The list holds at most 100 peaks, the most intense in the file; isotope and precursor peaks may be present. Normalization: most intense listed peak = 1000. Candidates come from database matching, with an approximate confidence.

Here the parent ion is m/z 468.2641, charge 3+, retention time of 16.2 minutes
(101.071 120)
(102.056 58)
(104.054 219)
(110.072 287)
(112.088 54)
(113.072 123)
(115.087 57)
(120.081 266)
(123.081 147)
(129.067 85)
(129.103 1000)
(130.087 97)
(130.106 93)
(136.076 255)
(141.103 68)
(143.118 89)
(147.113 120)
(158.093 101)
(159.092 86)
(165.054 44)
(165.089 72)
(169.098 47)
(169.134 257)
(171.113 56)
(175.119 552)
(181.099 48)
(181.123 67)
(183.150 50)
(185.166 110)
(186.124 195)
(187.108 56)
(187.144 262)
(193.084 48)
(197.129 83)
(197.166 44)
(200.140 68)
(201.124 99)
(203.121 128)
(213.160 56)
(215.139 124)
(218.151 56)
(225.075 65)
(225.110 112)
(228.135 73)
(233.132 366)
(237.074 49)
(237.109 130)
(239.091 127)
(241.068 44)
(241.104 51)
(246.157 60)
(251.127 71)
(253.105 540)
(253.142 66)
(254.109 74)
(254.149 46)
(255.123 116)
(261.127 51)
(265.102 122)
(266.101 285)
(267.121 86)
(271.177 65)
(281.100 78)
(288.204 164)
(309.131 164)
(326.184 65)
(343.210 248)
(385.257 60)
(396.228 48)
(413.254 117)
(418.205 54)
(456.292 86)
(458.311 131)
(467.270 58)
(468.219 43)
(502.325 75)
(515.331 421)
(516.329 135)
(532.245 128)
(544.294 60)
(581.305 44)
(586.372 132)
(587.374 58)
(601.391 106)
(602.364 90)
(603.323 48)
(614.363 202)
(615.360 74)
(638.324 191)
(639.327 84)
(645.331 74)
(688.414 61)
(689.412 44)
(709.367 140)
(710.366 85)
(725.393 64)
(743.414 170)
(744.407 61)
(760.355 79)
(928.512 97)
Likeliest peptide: M[Oxidation]ITLGKEGTLPAR
P(correct): 0.99
Modified residues: oxidation on M1 | Molecular formula: C60H107N17O19S | Share of listed intensity explained: 20% | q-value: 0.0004 | Protein: Large ribosomal subunit protein bL17 (rplQ, A0A0K2GAN0) | Neutral mass: 1401.770 Da
Interpreted peaks:
175.119,y1
233.132,a2
343.210,y3
104.054,imm M
614.363,y6
743.414,y7
158.093,y1-17
928.512,y9
456.292,y4
197.129,b2-64
615.360,y6 isotope
326.184,y3-17
725.393,y7-18
246.157,y2
102.056,imm E
112.088,imm R-17
261.127,b2

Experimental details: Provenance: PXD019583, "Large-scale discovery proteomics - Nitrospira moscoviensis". The sample is from Nitrospira moscoviensis. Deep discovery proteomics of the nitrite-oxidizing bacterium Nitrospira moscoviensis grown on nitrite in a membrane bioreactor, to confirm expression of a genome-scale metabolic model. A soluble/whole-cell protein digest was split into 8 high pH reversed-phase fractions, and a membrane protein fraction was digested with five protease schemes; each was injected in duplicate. Protease: trypsin. These spectra were measured on Q Exactive.